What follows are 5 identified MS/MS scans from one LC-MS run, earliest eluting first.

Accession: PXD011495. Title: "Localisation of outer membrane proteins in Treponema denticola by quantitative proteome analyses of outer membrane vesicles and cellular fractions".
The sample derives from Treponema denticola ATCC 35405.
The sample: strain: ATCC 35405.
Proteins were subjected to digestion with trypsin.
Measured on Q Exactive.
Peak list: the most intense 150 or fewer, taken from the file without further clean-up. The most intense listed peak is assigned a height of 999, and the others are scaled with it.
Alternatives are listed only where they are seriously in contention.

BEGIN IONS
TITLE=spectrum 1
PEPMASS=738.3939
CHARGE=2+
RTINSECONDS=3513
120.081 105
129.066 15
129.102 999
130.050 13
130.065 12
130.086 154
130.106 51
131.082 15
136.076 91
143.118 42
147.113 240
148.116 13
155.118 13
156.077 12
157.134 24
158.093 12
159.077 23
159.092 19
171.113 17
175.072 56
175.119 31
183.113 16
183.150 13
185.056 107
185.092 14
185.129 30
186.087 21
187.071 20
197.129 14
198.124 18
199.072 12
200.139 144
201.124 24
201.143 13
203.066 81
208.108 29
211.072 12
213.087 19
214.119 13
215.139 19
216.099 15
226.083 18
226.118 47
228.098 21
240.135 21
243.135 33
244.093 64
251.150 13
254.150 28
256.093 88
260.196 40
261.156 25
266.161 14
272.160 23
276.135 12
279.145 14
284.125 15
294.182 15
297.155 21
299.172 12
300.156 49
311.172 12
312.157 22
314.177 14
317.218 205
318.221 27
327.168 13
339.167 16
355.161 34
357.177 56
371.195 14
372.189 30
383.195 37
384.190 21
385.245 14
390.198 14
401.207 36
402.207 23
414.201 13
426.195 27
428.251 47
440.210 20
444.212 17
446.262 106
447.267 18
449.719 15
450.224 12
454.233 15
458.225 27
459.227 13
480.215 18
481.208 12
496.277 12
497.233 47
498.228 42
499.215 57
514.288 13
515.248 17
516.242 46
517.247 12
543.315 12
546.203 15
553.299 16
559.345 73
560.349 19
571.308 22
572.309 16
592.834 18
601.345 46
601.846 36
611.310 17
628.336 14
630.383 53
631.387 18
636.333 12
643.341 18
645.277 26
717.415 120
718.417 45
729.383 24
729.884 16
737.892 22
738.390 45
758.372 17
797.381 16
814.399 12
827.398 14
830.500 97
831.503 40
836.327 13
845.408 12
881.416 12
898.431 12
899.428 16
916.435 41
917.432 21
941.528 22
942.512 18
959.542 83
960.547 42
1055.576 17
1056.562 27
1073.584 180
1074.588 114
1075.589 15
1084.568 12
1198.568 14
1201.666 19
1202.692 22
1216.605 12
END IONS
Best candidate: DSAKNELSALEGIK at M+1
Chance of being right: 99%
Elemental formula: C62H107N17O24
What each peak is: [(129.102, "y1-H2O"), (130.086, "y1-NH3"), (131.082, "internal SA-CO"), (143.118, "internal GI-CO"), (147.113, "y1"), (148.116, "y1 iso1"), (157.134, "internal AL-CO"), (159.077, "internal SA"), (171.113, "internal GI"), (175.072, "a2"), (183.113, "internal LS-H2O"), (185.056, "b2-H2O"), (185.129, "internal AL"), (187.071, "internal EG"), (200.139, "internal AK"), (201.124, "internal LS"), (201.143, "internal AK iso1"), (203.066, "b2"), (215.139, "internal EL-CO"), (216.099, "internal NE-CO"), (226.083, "internal NE-H2O"), (243.135, "internal EL"), (244.093, "internal NE"), (254.150, "internal LSA-H2O"), (256.093, "b3-H2O"), (260.196, "y2"), (272.160, "internal LSA"), (300.156, "internal LEG"), (317.218, "y3"), (318.221, "y3 iso1"), (339.167, "internal NEL-H2O"), (357.177, "internal NEL"), (371.195, "internal ALEG"), (372.189, "internal KNE"), (384.190, "b4-H2O"), (385.245, "internal LSAL"), (414.201, "b8-H2O++"), (428.251, "y4-H2O"), (444.212, "internal NELS"), (446.262, "y4"), (447.267, "y4 iso1"), (449.719, "b9-H2O++"), (450.224, "b9-H2O++ iso1"), (498.228, "b5-H2O"), (499.215, "b5-NH3"), (516.242, "b5"), (517.247, "b5 iso1"), (559.345, "y5"), (560.349, "y5 iso1"), (592.834, "y11-NH3++"), (601.345, "y11++"), (601.846, "y11++ iso1"), (630.383, "y6"), (631.387, "y6 iso1"), (717.415, "y7"), (718.417, "y7 iso1"), (729.383, "parent-NH3++"), (729.884, "parent-NH3++ iso1"), (737.892, "parent++"), (738.390, "parent++ iso1"), (758.372, "b7"), (830.500, "y8"), (831.503, "y8 iso1"), (845.408, "b8"), (898.431, "b9-H2O"), (899.428, "b9-H2O iso1"), (916.435, "b9"), (917.432, "b9 iso1"), (941.528, "y9-H2O"), (942.512, "y9-NH3"), (959.542, "y9"), (960.547, "y9 iso1"), (1055.576, "y10-H2O"), (1056.562, "y10-NH3"), (1073.584, "y10"), (1074.588, "y10 iso1"), (1075.589, "y10 iso2"), (1198.568, "b12-NH3")]

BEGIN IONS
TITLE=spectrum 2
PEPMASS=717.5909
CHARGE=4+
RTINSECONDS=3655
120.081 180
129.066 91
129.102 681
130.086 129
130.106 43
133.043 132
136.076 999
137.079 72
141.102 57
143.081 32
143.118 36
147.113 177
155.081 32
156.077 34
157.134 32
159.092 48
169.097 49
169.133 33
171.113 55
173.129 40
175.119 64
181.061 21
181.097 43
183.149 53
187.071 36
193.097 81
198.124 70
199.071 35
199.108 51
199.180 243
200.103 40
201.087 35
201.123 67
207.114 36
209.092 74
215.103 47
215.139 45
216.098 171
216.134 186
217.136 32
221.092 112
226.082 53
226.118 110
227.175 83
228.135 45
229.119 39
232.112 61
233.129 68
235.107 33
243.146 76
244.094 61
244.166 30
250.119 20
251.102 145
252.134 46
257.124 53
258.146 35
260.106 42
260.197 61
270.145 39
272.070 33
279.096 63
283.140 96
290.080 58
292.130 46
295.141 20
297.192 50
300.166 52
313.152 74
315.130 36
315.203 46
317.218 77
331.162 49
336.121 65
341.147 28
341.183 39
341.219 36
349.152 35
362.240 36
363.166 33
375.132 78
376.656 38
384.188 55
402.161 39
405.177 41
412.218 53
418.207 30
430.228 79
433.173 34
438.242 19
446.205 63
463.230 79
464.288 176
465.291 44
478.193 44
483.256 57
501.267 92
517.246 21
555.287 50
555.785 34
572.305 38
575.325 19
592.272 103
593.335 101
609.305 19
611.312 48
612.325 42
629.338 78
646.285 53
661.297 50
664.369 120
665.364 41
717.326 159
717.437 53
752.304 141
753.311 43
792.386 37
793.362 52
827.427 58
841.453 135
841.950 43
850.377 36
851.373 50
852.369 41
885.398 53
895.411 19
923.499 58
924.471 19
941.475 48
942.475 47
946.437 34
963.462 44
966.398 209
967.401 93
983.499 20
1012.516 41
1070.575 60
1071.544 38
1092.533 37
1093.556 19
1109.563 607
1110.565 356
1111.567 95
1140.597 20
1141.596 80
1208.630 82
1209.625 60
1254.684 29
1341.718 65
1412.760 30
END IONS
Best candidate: NKGYEC[Carbamidomethyl]VDYGAADSKVPANYAEFGLK at M+1
Chance of being right: 99%
Elemental formula: C127H188N32O42S
What each peak is: [(120.081, "F immonium"), (129.066, "internal GA"), (129.102, "y1-H2O"), (130.086, "y1-NH3"), (130.106, "y1-H2O iso1"), (133.043, "C(cam) immonium"), (136.076, "Y immonium"), (137.079, "Y immonium iso1"), (141.102, "internal PA-CO"), (143.081, "internal AA"), (143.118, "internal GL-CO"), (147.113, "y1"), (169.097, "internal PA"), (171.113, "internal GL"), (187.071, "internal AD"), (193.097, "internal GY-CO"), (198.124, "internal SK-H2O"), (200.103, "internal GAA"), (201.087, "internal AE"), (207.114, "internal YA-CO"), (215.103, "internal VD"), (216.134, "internal SK"), (217.136, "internal SK iso1"), (221.092, "internal GY"), (226.118, "b2-NH3"), (232.112, "internal C[Carbamidomethyl]V-CO"), (235.107, "internal YA"), (243.146, "b2"), (251.102, "internal DY-CO"), (260.106, "internal C[Carbamidomethyl]V"), (260.197, "y2"), (272.070, "internal EC[Carbamidomethyl]-H2O"), (279.096, "internal DY"), (283.140, "b3-NH3"), (290.080, "internal EC[Carbamidomethyl]"), (292.130, "internal YGA"), (297.192, "internal SKV-H2O"), (300.166, "b3"), (313.152, "internal DSK-H2O"), (315.130, "internal GAAD"), (315.203, "internal SKV"), (317.218, "y3"), (331.162, "internal DSK"), (336.121, "internal DYG"), (349.152, "internal ANY"), (363.166, "internal YGAA"), (375.132, "internal C[Carbamidomethyl]VD"), (376.656, "b6++"), (405.177, "internal AEFG"), (430.228, "internal DSKV"), (446.205, "b4-NH3"), (463.230, "b4"), (464.288, "y4"), (465.291, "y4 iso1"), (478.193, "internal NYAE"), (555.287, "y10++"), (555.785, "y10++ iso1"), (575.325, "y5-H2O"), (592.272, "b5"), (593.335, "y5"), (646.285, "internal PANYAE"), (664.369, "y6"), (752.304, "b6"), (753.311, "b6 iso1"), (827.427, "y7"), (851.373, "b7"), (852.369, "b7 iso1"), (941.475, "y8"), (942.475, "y8 iso1"), (966.398, "b8"), (967.401, "b8 iso1"), (1012.516, "y9"), (1092.533, "y10-NH3"), (1109.563, "y10"), (1110.565, "y10 iso1"), (1111.567, "y10 iso2"), (1208.630, "y11"), (1209.625, "y11 iso1")]

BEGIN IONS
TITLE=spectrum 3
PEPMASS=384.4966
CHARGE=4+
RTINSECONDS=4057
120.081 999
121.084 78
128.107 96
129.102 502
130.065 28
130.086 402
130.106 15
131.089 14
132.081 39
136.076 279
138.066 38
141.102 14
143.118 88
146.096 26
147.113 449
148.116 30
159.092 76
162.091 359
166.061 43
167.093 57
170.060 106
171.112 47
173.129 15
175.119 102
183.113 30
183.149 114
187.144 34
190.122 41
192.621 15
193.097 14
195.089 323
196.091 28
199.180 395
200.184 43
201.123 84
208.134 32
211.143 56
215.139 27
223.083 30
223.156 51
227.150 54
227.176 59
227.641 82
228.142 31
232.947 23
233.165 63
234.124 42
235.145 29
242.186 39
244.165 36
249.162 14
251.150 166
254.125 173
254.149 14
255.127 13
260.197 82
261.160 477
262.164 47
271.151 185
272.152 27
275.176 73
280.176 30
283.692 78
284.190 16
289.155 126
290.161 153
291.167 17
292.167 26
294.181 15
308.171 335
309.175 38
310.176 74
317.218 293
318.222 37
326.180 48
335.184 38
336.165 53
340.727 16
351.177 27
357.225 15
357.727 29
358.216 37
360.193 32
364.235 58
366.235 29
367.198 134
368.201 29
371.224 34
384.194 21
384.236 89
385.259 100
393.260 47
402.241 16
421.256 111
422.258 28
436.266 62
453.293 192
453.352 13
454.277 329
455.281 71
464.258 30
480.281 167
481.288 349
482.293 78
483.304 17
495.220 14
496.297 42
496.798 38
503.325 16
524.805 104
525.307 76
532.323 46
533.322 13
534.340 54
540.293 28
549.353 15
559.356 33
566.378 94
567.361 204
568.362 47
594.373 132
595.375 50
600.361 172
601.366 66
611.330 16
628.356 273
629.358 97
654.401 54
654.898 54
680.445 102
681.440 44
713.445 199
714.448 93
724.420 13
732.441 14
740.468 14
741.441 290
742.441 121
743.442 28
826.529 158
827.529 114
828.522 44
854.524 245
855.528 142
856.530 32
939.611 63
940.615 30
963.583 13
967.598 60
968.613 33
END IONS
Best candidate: LINRPLFLLHGIK at M+1
Chance of being right: 95%
Elemental formula: C74H124N20O15
What each peak is: [(120.081, "F immonium"), (121.084, "F immonium iso1"), (129.102, "y1-H2O"), (130.086, "y1-NH3"), (130.106, "y1-H2O iso1"), (131.089, "y1-NH3 iso1"), (147.113, "y1"), (148.116, "y1 iso1"), (199.180, "a2"), (200.184, "a2 iso1"), (227.176, "b2"), (227.641, "y4++"), (228.142, "y4++ iso1"), (242.186, "y2-H2O"), (249.162, "b4++"), (260.197, "y2"), (308.171, "internal LHG"), (309.175, "internal LHG iso1"), (317.218, "y3"), (318.222, "y3 iso1"), (340.727, "y6++"), (364.235, "internal LLH"), (368.201, "internal NRP"), (384.236, "internal INR"), (421.256, "internal LLHG"), (422.258, "internal LLHG iso1"), (436.266, "y4-H2O"), (454.277, "y4"), (455.281, "y4 iso1"), (481.288, "internal INRP"), (482.293, "internal INRP iso1"), (566.378, "a5"), (567.361, "y5"), (568.362, "y5 iso1"), (594.373, "b5"), (595.375, "b5 iso1"), (654.401, "y11++"), (654.898, "y11++ iso1"), (680.445, "y6"), (826.529, "a7"), (827.529, "a7 iso1"), (854.524, "b7"), (855.528, "b7 iso1"), (856.530, "b7 iso2")]

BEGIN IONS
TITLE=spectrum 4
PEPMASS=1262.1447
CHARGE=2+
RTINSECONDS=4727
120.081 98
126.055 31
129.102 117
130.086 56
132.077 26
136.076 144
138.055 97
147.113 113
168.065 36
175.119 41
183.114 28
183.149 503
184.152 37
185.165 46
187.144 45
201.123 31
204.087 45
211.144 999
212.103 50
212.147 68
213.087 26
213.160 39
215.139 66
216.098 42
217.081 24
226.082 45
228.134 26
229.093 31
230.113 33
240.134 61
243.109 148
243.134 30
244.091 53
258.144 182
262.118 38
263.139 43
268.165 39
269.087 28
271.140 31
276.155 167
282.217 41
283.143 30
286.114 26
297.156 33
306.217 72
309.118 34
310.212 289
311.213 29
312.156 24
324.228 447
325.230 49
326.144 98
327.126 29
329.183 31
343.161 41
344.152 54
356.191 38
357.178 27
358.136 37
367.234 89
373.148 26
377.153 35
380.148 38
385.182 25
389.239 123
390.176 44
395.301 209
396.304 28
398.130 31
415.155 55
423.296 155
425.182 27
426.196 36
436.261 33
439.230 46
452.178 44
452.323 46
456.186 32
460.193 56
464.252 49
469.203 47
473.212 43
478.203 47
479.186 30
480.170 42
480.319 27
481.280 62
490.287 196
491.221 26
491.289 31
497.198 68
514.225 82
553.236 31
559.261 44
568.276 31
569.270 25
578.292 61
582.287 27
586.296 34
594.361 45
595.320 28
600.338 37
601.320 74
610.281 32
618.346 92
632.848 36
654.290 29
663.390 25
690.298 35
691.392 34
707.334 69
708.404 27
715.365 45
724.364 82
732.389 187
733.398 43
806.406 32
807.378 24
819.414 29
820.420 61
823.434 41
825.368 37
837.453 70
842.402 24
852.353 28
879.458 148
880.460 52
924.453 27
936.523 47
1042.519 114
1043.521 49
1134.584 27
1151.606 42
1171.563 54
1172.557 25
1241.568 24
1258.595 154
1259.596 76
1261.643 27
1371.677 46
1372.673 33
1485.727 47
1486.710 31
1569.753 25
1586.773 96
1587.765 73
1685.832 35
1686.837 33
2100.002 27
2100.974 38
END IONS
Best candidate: LPLVGNNEVTNLSEYFNQTIEK at M+1
Chance of being right: 99%
Elemental formula: C112H176N28O38
What each peak is: [(120.081, "F immonium"), (129.102, "y1-H2O"), (130.086, "y1-NH3"), (136.076, "Y immonium"), (147.113, "y1"), (183.114, "internal VT-H2O"), (183.149, "a2"), (184.152, "a2 iso1"), (185.165, "internal LV-CO"), (187.144, "internal TI-CO"), (201.123, "internal VT"), (211.144, "b2"), (212.103, "internal QT-H2O"), (212.147, "b2 iso1"), (213.160, "internal LV"), (215.139, "internal TI"), (216.098, "internal TN"), (217.081, "internal SE"), (226.082, "internal NE-H2O"), (228.134, "internal NL"), (229.093, "internal NN"), (230.113, "internal QT"), (243.109, "internal NQ"), (243.134, "internal IE"), (244.091, "internal NE"), (258.144, "y2-H2O"), (262.118, "internal FN"), (271.140, "internal VGN"), (276.155, "y2"), (286.114, "internal GNN"), (306.217, "b3-H2O"), (310.212, "internal PLV"), (311.213, "internal PLV iso1"), (324.228, "b3"), (325.230, "b3 iso1"), (329.183, "internal TNL"), (343.161, "internal NEV"), (358.136, "internal NNE"), (367.234, "internal PLVG"), (380.148, "internal SEY"), (385.182, "internal VGNN"), (389.239, "y3"), (390.176, "internal FNQ"), (395.301, "a4"), (396.304, "a4 iso1"), (415.155, "internal GNNE"), (423.296, "b4"), (425.182, "internal YFN"), (452.323, "a5"), (480.319, "b5"), (481.280, "internal PLVGN"), (490.287, "y4"), (491.221, "internal FNQT"), (491.289, "y4 iso1"), (594.361, "b6"), (595.320, "internal PLVGNN"), (600.338, "y5-H2O"), (601.320, "y5-NH3"), (618.346, "y5"), (708.404, "b7"), (715.365, "y6-NH3"), (732.389, "y6"), (733.398, "y6 iso1"), (820.420, "b8-NH3"), (837.453, "b8"), (879.458, "y7"), (880.460, "y7 iso1"), (936.523, "b9"), (1042.519, "y8"), (1043.521, "y8 iso1"), (1134.584, "b11-NH3"), (1151.606, "b11"), (1171.563, "y9"), (1172.557, "y9 iso1"), (1241.568, "y10-NH3"), (1258.595, "y10"), (1259.596, "y10 iso1"), (1261.643, "parent++"), (1371.677, "y11"), (1372.673, "y11 iso1"), (1485.727, "y12"), (1569.753, "y13-NH3"), (1586.773, "y13"), (1587.765, "y13 iso1"), (1685.832, "y14"), (1686.837, "y14 iso1"), (2100.002, "y18")]

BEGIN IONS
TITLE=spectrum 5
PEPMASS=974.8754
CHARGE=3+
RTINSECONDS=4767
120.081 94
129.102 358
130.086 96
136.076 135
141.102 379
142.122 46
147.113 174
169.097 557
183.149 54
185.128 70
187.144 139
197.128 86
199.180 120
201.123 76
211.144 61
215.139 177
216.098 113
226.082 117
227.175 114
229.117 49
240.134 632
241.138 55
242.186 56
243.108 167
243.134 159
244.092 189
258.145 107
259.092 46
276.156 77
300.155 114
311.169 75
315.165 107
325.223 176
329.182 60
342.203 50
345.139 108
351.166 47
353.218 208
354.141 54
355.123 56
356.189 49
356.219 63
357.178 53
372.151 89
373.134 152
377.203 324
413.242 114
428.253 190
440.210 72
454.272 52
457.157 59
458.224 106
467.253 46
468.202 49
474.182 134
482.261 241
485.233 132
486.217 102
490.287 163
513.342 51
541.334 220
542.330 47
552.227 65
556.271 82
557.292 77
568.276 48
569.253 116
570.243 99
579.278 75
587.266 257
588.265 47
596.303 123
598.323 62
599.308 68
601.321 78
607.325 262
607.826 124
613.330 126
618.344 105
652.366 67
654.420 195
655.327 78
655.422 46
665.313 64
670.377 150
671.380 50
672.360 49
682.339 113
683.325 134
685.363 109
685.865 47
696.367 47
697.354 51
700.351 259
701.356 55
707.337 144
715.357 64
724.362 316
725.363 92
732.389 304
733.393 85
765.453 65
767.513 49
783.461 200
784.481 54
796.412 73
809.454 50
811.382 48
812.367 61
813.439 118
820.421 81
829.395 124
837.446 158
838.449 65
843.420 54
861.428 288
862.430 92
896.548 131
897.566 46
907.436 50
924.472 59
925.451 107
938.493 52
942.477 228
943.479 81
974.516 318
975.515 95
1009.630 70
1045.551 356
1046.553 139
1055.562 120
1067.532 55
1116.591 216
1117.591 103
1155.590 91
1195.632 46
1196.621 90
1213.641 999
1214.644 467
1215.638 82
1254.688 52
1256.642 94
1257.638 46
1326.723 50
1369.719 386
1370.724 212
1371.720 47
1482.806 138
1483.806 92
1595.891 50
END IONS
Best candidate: ITNEELLELKADILIPAALENQITEK at M+1
Chance of being right: 99%
Elemental formula: C130H221N31O44
What each peak is: [(129.102, "y1-H2O"), (130.086, "y1-NH3"), (141.102, "internal PA-CO"), (147.113, "y1"), (169.097, "internal PA"), (183.149, "internal IP-CO"), (185.128, "internal AL"), (187.144, "a2"), (197.128, "b2-H2O"), (199.180, "internal LL-CO"), (201.123, "internal DI-CO"), (211.144, "internal IP"), (215.139, "b2"), (216.098, "internal TN"), (226.082, "internal NE-H2O"), (227.175, "internal LL"), (229.117, "internal DI"), (240.134, "internal PAA"), (241.138, "internal PAA iso1"), (242.186, "internal LK"), (243.108, "internal NQ"), (243.134, "internal EL"), (244.092, "internal NE"), (258.145, "y2-H2O"), (259.092, "internal EE"), (276.156, "y2"), (300.155, "internal ADI"), (311.169, "b3-H2O"), (315.165, "internal KAD"), (329.182, "b3"), (342.203, "internal DIL"), (345.139, "internal TNE"), (353.218, "internal IPAA"), (354.141, "internal ENQ-H2O"), (355.123, "internal NEE-H2O"), (356.219, "internal ELL"), (357.178, "internal LEN"), (372.151, "internal ENQ"), (373.134, "internal NEE"), (377.203, "y3"), (413.242, "internal ADIL"), (428.253, "internal LKAD"), (440.210, "b4-H2O"), (458.224, "b4"), (474.182, "internal TNEE"), (482.261, "internal PAALE"), (485.233, "internal LENQ"), (486.217, "internal NEEL"), (490.287, "y4"), (569.253, "b5-H2O"), (570.243, "b5-NH3"), (587.266, "b5"), (588.265, "b5 iso1"), (596.303, "internal PAALEN"), (598.323, "y11-H2O++"), (601.321, "y5-NH3"), (607.325, "y11++"), (607.826, "y11++ iso1"), (618.344, "y5"), (672.360, "a6"), (682.339, "b6-H2O"), (683.325, "b6-NH3"), (685.363, "b12++"), (685.865, "b12++ iso1"), (700.351, "b6"), (701.356, "b6 iso1"), (715.357, "y6-NH3"), (732.389, "y6"), (733.393, "y6 iso1"), (796.412, "b7-NH3"), (813.439, "b7"), (843.420, "y7-H2O"), (861.428, "y7"), (862.430, "y7 iso1"), (924.472, "b8-H2O"), (925.451, "b8-NH3"), (942.477, "b8"), (943.479, "b8 iso1"), (1045.551, "y9"), (1046.553, "y9 iso1"), (1055.562, "b9"), (1116.591, "y10"), (1117.591, "y10 iso1"), (1195.632, "y11-H2O"), (1196.621, "y11-NH3"), (1213.641, "y11"), (1214.644, "y11 iso1"), (1215.638, "y11 iso2"), (1254.688, "b11"), (1326.723, "y12"), (1369.719, "b12"), (1370.724, "b12 iso1"), (1371.720, "b12 iso2"), (1482.806, "b13"), (1483.806, "b13 iso1"), (1595.891, "b14")]